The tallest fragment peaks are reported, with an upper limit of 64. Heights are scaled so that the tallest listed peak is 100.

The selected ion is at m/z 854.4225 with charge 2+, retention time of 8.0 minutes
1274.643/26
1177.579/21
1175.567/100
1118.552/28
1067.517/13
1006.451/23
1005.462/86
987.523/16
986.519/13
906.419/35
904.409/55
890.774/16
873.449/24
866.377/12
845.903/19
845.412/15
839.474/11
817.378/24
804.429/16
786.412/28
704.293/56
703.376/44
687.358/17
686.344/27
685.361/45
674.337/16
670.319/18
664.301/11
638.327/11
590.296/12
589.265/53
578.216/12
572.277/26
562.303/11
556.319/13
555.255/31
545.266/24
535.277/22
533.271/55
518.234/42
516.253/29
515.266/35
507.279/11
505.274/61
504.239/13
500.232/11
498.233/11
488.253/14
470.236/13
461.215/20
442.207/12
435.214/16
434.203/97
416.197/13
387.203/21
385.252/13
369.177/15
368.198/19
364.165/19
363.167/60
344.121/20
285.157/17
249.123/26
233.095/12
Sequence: TFNAVGLTSLDAGGNDR, probability 99%
PTMs: none
Monoisotopic mass: 1706.8224 Da
Explained intensity: 70%
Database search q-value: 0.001
Protein: Uncharacterized protein (CHGG_09328, Q2GRS6)
Species: Chaetomium globosum
Measured neutral mass: 1706.830 Da
Residues the ladder does not order: T1-F2, G14-R17
Marked peaks:
| m/z | ion |
|---|---|
| 1175.567 | y12 |
| 434.203 | b4 |
| 1005.462 | y10 |
| 505.274 | a5 |
| 363.167 | b3 |
| 704.293 | y7 |
| 533.271 | b5 |
| 904.409 | y9 |
| 589.265 | y6 |
| 685.361 | b7-H2O |
| 703.376 | b7 |
| 518.234 | y5 |
| 515.266 | b5-H2O |
| 516.253 | b5-NH3 |
| 1118.552 | y11 |
| 786.412 | b8-H2O |
| 686.344 | b7-NH3 |
| 249.123 | b2 |
| 1274.643 | y13 |
| 572.277 | b6-H2O |
| 817.378 | y8 |
| 873.449 | b9-H2O |
| 344.121 | int. GGND |
| 461.215 | y4 |
| 845.903 | precursor-NH3^2+ |
| 285.157 | int. NAV |
| 987.523 | b10-NH3 |
| 804.429 | b8 |
| 845.412 | precursor-H2O^2+ |
| 986.519 | b10-H2O |
| 416.197 | b4-H2O |
| 590.296 | b6 |
| 562.303 | a6 |

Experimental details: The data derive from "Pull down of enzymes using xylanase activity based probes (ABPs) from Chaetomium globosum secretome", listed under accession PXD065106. The sample was taken from Chaetomium globosum. Sample details: material: secretome; medium: Mandels medium with 10 g/L arabinoxylan; extract: streptavidin bead pull-down, tryptic digest. Proteins were cut into peptides with trypsin. Acquisition instrument: timsTOF HT.